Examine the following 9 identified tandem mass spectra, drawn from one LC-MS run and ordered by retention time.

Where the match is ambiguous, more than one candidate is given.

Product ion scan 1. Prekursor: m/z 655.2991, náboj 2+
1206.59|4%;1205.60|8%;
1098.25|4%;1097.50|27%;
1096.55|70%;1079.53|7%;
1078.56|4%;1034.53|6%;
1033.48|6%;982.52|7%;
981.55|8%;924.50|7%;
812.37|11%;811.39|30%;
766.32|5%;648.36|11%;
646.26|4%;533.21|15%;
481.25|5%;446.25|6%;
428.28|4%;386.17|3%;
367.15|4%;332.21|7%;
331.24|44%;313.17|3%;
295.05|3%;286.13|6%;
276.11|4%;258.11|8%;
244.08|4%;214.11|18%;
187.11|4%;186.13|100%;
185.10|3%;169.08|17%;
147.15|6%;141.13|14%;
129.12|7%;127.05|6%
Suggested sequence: NVDGIYDSDPSK
Estimated confidence: 99%
Precursor error: +0.2 ppm | Bond coverage: 9 of 11 | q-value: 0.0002 | Protein match: Uridylate kinase (pyrH, B8I6D4) | Organism: Ruminiclostridium cellulolyticum | Order taken from the database: N1-V2, P10-S11
Interpreted peaks:
1206.59|4% unknown;1205.60|8% unknown;
1098.25|4% unknown;1097.50|27% y(10) M+1;
1096.55|70% y(10);1079.53|7% y(10)-NH3;
1078.56|4% y(10)-H2O;1034.53|6% unknown;
1033.48|6% unknown;982.52|7% unknown;
981.55|8% y(9);924.50|7% y(8);
812.37|11% y(7) M+1;811.39|30% y(7);
766.32|5% unknown;648.36|11% y(6);
646.26|4% parent-H2O++;533.21|15% y(5);
481.25|5% b(5)-H2O;446.25|6% y(4);
428.28|4% y(4)-H2O;386.17|3% b(4);
367.15|4% unknown;332.21|7% unknown;
331.24|44% y(3);313.17|3% y(3)-H2O;
295.05|3% unknown;286.13|6% unknown;
276.11|4% unknown;258.11|8% unknown;
244.08|4% unknown;214.11|18% b(2);
187.11|4% unknown;186.13|100% a(2);
185.10|3% unknown;169.08|17% unknown;
147.15|6% y(1);141.13|14% unknown;
129.12|7% y(1)-H2O;127.05|6% unknown

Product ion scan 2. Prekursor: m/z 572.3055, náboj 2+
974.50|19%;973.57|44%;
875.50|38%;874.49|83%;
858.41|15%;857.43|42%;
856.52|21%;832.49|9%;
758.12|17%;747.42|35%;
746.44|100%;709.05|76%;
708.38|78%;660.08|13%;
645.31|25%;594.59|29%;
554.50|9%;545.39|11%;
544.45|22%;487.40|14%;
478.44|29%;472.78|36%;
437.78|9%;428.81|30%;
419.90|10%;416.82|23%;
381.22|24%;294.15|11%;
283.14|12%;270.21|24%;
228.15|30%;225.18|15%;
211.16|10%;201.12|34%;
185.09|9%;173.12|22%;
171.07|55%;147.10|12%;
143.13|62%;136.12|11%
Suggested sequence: GLVQTTYSFK
Estimated confidence: 99%
Precursor error: -0.6 ppm | Bond coverage: 7 of 9 | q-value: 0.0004 | Protein match: Carboxyl-terminal protease (Ccel_2904, B8I898) | Organism: Ruminiclostridium cellulolyticum | Order taken from the database: G1-L2, Y7-S8
Interpreted peaks:
974.50|19% y(8) M+1;973.57|44% y(8);
875.50|38% y(7) M+1;874.49|83% y(7);
858.41|15% y(7)-NH3 M+1;857.43|42% y(7)-NH3;
856.52|21% y(7)-H2O;832.49|9% b(8)-H2O;
758.12|17% unknown;747.42|35% y(6) M+1;
746.44|100% y(6);709.05|76% unknown;
708.38|78% unknown;660.08|13% unknown;
645.31|25% y(5);594.59|29% unknown;
554.50|9% unknown;545.39|11% y(4) M+1;
544.45|22% y(4);487.40|14% y(8)++;
478.44|29% y(8)-H2O++;472.78|36% unknown;
437.78|9% y(7)++;428.81|30% unknown;
419.90|10% unknown;416.82|23% unknown;
381.22|24% y(3) or b(4)-NH3;294.15|11% y(2);
283.14|12% unknown;270.21|24% b(3);
228.15|30% unknown;225.18|15% unknown;
211.16|10% unknown;201.12|34% unknown;
185.09|9% unknown;173.12|22% unknown;
171.07|55% b(2);147.10|12% y(1);
143.13|62% a(2);136.12|11% immonium Y

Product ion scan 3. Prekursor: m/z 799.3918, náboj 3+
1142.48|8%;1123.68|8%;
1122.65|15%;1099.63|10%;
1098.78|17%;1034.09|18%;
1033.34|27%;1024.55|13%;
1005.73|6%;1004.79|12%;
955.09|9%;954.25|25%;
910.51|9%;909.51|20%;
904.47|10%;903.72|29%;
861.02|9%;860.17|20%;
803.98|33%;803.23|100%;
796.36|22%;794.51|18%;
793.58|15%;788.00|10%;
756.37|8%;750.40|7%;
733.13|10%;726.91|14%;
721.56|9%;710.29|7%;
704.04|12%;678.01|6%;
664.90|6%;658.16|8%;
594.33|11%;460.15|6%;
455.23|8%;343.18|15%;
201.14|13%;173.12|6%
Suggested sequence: LSMGTTSNPTGNINVLSDNHPAR
Estimated confidence: 99%
Precursor error: -0.6 ppm | Bond coverage: 14 of 22 | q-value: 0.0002 | Protein match: MurNAc-LAA domain-containing protein (Ccel_2221, B8I4Q9) | Organism: Ruminiclostridium cellulolyticum | Order taken from the database: P9-T10, G11-I13, N14-V15, S17-D18, N19-H20, P21-R23
Interpreted peaks:
1142.48|8% y(22)++;1123.68|8% y(10) M+1;
1122.65|15% y(10);1099.63|10% unknown;
1098.78|17% y(21)++;1034.09|18% unknown;
1033.34|27% y(20)++;1024.55|13% unknown;
1005.73|6% unknown;1004.79|12% y(19)++;
955.09|9% unknown;954.25|25% y(18)++;
910.51|9% y(8) M+1;909.51|20% y(8);
904.47|10% unknown;903.72|29% y(17)++;
861.02|9% unknown;860.17|20% y(16)++;
803.98|33% unknown;803.23|100% y(15)++;
796.36|22% y(7);794.51|18% unknown;
793.58|15% parent-H2O+++;788.00|10% unknown;
756.37|8% unknown;750.40|7% unknown;
733.13|10% unknown;726.91|14% unknown;
721.56|9% unknown;710.29|7% unknown;
704.04|12% y(13)++;678.01|6% unknown;
664.90|6% unknown;658.16|8% unknown;
594.33|11% y(5);460.15|6% unknown;
455.23|8% y(8)++;343.18|15% y(3);
201.14|13% b(2);173.12|6% a(2)

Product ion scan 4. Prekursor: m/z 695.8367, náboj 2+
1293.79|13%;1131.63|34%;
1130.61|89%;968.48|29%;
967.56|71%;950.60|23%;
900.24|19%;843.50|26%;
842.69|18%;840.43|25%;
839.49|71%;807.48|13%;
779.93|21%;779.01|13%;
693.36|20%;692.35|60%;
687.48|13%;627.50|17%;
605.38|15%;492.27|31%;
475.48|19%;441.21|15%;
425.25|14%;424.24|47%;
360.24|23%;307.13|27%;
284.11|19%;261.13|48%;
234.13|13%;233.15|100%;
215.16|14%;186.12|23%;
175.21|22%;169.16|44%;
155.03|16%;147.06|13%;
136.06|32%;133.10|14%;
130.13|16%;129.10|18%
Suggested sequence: M(ox)LYQFSLSTER
Estimated confidence: 99%
Precursor error: -0.7 ppm | Bond coverage: 7 of 10 | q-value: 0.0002 | Protein match: Secondary thiamine-phosphate synthase enzyme (Ccel_3472, B8I297) | Organism: Ruminiclostridium cellulolyticum | Order taken from the database: M1-L2, S8-E10
Interpreted peaks:
1293.79|13% unknown;1131.63|34% y(9) M+1;
1130.61|89% y(9);968.48|29% unknown;
967.56|71% y(8);950.60|23% y(8)-NH3;
900.24|19% unknown;843.50|26% unknown;
842.69|18% unknown;840.43|25% y(7) M+1;
839.49|71% y(7);807.48|13% unknown;
779.93|21% unknown;779.01|13% unknown;
693.36|20% y(6) M+1;692.35|60% y(6);
687.48|13% unknown;627.50|17% unknown;
605.38|15% y(5);492.27|31% y(4);
475.48|19% y(8)-H2O++;441.21|15% unknown;
425.25|14% b(3) M+1;424.24|47% b(3);
360.24|23% unknown;307.13|27% unknown;
284.11|19% unknown;261.13|48% b(2);
234.13|13% unknown;233.15|100% a(2);
215.16|14% unknown;186.12|23% unknown;
175.21|22% y(1);169.16|44% unknown;
155.03|16% unknown;147.06|13% unknown;
136.06|32% immonium Y;133.10|14% unknown;
130.13|16% unknown;129.10|18% unknown

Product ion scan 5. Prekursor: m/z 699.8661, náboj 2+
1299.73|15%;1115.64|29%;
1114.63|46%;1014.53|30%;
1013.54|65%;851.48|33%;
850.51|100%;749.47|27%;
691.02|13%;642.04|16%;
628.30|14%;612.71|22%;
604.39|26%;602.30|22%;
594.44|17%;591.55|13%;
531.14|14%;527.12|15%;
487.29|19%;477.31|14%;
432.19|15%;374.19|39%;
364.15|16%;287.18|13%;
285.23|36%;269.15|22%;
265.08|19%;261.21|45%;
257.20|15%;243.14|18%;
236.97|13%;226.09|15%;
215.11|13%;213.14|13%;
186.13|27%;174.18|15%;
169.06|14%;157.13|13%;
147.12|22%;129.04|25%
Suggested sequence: VGQTYTFDIINK
Estimated confidence: 99%
Precursor error: -1.0 ppm | Bond coverage: 11 of 11 | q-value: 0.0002 | Protein match: Carbohydrate-binding family 9 (Ccel_3463, B8I288) | Organism: Ruminiclostridium cellulolyticum | Order taken from the database: none
Interpreted peaks:
1299.73|15% y(11);1115.64|29% y(9) M+1;
1114.63|46% y(9);1014.53|30% y(8) M+1;
1013.54|65% y(8);851.48|33% y(7) M+1;
850.51|100% y(7);749.47|27% y(6);
691.02|13% parent-H2O++;642.04|16% unknown;
628.30|14% unknown;612.71|22% unknown;
604.39|26% unknown;602.30|22% y(5);
594.44|17% unknown;591.55|13% unknown;
531.14|14% b(5)-H2O;527.12|15% unknown;
487.29|19% y(4);477.31|14% unknown;
432.19|15% unknown;374.19|39% y(3);
364.15|16% unknown;287.18|13% unknown;
285.23|36% b(3);269.15|22% unknown;
265.08|19% unknown;261.21|45% y(2);
257.20|15% a(3);243.14|18% y(2)-H2O;
236.97|13% unknown;226.09|15% unknown;
215.11|13% unknown;213.14|13% unknown;
186.13|27% unknown;174.18|15% unknown;
169.06|14% unknown;157.13|13% b(2);
147.12|22% y(1);129.04|25% a(2) or y(1)-H2O

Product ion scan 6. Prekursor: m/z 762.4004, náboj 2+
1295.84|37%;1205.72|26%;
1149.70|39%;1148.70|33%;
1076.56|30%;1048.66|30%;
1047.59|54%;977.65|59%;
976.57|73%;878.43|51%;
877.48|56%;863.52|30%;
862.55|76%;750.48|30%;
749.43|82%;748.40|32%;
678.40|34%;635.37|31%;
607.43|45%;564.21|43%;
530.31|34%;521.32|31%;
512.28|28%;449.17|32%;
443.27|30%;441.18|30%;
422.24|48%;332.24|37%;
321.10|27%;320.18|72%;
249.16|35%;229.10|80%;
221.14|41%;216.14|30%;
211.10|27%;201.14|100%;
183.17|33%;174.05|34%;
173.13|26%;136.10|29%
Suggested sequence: EVFTAVENLVTSSK
Estimated confidence: 99%
Precursor error: -1.1 ppm | Bond coverage: 8 of 13 | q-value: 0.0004 | Protein match: Methyl-accepting chemotaxis sensory transducer (Ccel_0287, B8I594) | Organism: Ruminiclostridium cellulolyticum | Order taken from the database: E1-V2, N8-L9, T11-K14
Interpreted peaks:
1295.84|37% y(12);1205.72|26% unknown;
1149.70|39% unknown;1148.70|33% y(11);
1076.56|30% unknown;1048.66|30% y(10) M+1;
1047.59|54% y(10);977.65|59% unknown;
976.57|73% y(9);878.43|51% unknown;
877.48|56% y(8);863.52|30% unknown;
862.55|76% unknown;750.48|30% unknown;
749.43|82% unknown;748.40|32% y(7);
678.40|34% unknown;635.37|31% unknown;
607.43|45% unknown;564.21|43% unknown;
530.31|34% b(5)-H2O;521.32|31% y(5);
512.28|28% unknown;449.17|32% unknown;
443.27|30% unknown;441.18|30% unknown;
422.24|48% y(4);332.24|37% unknown;
321.10|27% unknown;320.18|72% unknown;
249.16|35% unknown;229.10|80% b(2);
221.14|41% unknown;216.14|30% y(2)-H2O;
211.10|27% b(2)-H2O;201.14|100% a(2);
183.17|33% unknown;174.05|34% unknown;
173.13|26% unknown;136.10|29% unknown

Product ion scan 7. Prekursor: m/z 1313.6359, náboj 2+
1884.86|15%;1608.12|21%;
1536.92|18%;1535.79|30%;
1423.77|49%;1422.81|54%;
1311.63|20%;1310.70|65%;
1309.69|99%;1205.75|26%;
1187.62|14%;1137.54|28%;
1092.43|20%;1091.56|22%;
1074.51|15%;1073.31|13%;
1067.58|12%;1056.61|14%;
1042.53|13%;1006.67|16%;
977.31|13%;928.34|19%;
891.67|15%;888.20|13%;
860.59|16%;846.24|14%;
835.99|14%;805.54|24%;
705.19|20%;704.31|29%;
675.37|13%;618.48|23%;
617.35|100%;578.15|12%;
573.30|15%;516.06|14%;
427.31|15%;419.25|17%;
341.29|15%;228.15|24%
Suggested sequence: INLTDADYNAIIGDANFTSPTGTNK
Estimated confidence: 90%
Precursor error: +0.5 ppm | Bond coverage: 10 of 24 | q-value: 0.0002 | Protein match: S-layer domain protein (Ccel_2364, B8I5G1) | Organism: Ruminiclostridium cellulolyticum | Order taken from the database: I1-N2, T4-A10, G13-D14, A15-F17, P20-T21, G22-K25
Interpreted peaks:
1884.86|15% unknown;1608.12|21% unknown;
1536.92|18% y(15) M+1;1535.79|30% y(15);
1423.77|49% y(14) M+1;1422.81|54% y(14);
1311.63|20% unknown;1310.70|65% y(13) M+1;
1309.69|99% y(13);1205.75|26% unknown;
1187.62|14% b(11)-NH3;1137.54|28% y(11);
1092.43|20% unknown;1091.56|22% b(10);
1074.51|15% b(10)-NH3;1073.31|13% unknown;
1067.58|12% unknown;1056.61|14% unknown;
1042.53|13% unknown;1006.67|16% unknown;
977.31|13% unknown;928.34|19% unknown;
891.67|15% unknown;888.20|13% unknown;
860.59|16% unknown;846.24|14% unknown;
835.99|14% unknown;805.54|24% y(8);
705.19|20% unknown;704.31|29% y(7);
675.37|13% unknown;618.48|23% y(6) M+1;
617.35|100% y(6);578.15|12% unknown;
573.30|15% unknown;516.06|14% unknown;
427.31|15% unknown;419.25|17% y(4);
341.29|15% b(3);228.15|24% b(2)

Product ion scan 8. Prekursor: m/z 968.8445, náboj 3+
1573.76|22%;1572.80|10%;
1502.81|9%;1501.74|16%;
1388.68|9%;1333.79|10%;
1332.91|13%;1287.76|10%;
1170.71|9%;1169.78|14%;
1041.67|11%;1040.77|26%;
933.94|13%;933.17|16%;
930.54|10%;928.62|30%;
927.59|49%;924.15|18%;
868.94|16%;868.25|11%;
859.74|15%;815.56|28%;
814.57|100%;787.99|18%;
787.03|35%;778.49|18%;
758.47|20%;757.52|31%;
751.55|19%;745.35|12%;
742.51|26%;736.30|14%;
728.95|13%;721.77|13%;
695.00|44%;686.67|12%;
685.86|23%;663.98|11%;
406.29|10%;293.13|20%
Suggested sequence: DITLEDTRNDNTLAYEIIGPVTVTLK
Estimated confidence: 90%
Precursor error: -0.4 ppm | Bond coverage: 10 of 25 | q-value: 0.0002 | Protein match: YbbR family protein (Ccel_1202, B8I0I4) | Organism: Ruminiclostridium cellulolyticum | Order taken from the database: I2-N11, P20-K26
Interpreted peaks:
1573.76|22% unknown;1572.80|10% b(14);
1502.81|9% b(13) M+1;1501.74|16% b(13);
1388.68|9% b(12);1333.79|10% y(12) M+1;
1332.91|13% y(12);1287.76|10% b(11);
1170.71|9% y(11) M+1;1169.78|14% y(11);
1041.67|11% y(10) M+1;1040.77|26% y(10);
933.94|13% unknown;933.17|16% b(16)++;
930.54|10% y(25)+++;928.62|30% y(9) M+1;
927.59|49% y(9);924.15|18% y(17)++ or b(16)-H2O++;
868.94|16% unknown;868.25|11% unknown;
859.74|15% unknown;815.56|28% y(8) M+1;
814.57|100% y(8);787.99|18% unknown;
787.03|35% b(14)++;778.49|18% unknown;
758.47|20% unknown;757.52|31% y(7);
751.55|19% b(13)++;745.35|12% unknown;
742.51|26% b(13)-H2O++;736.30|14% unknown;
728.95|13% unknown;721.77|13% unknown;
695.00|44% b(12)++;686.67|12% unknown;
685.86|23% unknown;663.98|11% unknown;
406.29|10% unknown;293.13|20% unknown

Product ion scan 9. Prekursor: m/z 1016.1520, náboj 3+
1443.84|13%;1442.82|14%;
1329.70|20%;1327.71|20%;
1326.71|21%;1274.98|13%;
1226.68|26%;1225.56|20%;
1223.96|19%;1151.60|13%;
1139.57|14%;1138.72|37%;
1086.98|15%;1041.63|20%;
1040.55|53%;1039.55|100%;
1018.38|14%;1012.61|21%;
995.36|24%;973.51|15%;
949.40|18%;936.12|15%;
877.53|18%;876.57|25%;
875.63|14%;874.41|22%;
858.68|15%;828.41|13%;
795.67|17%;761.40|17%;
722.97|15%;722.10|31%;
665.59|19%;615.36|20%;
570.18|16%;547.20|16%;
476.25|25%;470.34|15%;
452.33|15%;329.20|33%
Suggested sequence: SIGLVFQEPDDQLFMTSVYDDVAFGPR
Estimated confidence: 99%
Precursor error: -2.9 ppm | Bond coverage: 15 of 26 | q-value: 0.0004 | Protein match: Cobalt ABC transporter, ATPase subunit (Ccel_1184, B8I041) | Organism: Ruminiclostridium cellulolyticum | Order taken from the database: S1-V5, F6-Q7, P9-Q12, D21-V22, G25-R27
Interpreted peaks:
1443.84|13% b(13) M+1;1442.82|14% b(13);
1329.70|20% b(12);1327.71|20% y(12) M+1;
1326.71|21% y(12);1274.98|13% unknown;
1226.68|26% unknown;1225.56|20% y(11);
1223.96|19% unknown;1151.60|13% y(20)++;
1139.57|14% y(10) M+1;1138.72|37% y(10);
1086.98|15% y(19)++;1041.63|20% unknown;
1040.55|53% y(9) M+1;1039.55|100% y(9);
1018.38|14% unknown;1012.61|21% unknown;
995.36|24% unknown;973.51|15% unknown;
949.40|18% unknown;936.12|15% unknown;
877.53|18% y(8) M+1;876.57|25% y(8);
875.63|14% unknown;874.41|22% b(8);
858.68|15% unknown;828.41|13% unknown;
795.67|17% b(14)++;761.40|17% y(7);
722.97|15% unknown;722.10|31% b(13)++;
665.59|19% unknown;615.36|20% unknown;
570.18|16% unknown;547.20|16% y(5);
476.25|25% y(4);470.34|15% b(5);
452.33|15% b(5)-H2O;329.20|33% y(3)

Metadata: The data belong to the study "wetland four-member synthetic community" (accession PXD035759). A four-species synthetic wetland community (cellulolytic fermenter, sulfate reducer, hydrogenotrophic and acetoclastic methanogens) was grown on cellulose for 7 days, with or without daily sulfate addition, to study cross-feeding and the response to sulfate intrusion. Sample conditions: organism: Ruminiclostridium cellulolyticum + Desulfovibrio vulgaris + Methanospirillum hungatei + Methanosaeta concilii; strain: H10 + Hildenborough + JF-1 + GP6; material: cells (quad-culture cell pellet); medium: modified VM medium with 10 g/L cellulose. Digested with trypsin. How were the spectra acquired? On LTQ Orbitrap Elite, using HCD. MS2 resolution: low (0.5 m/z tolerance).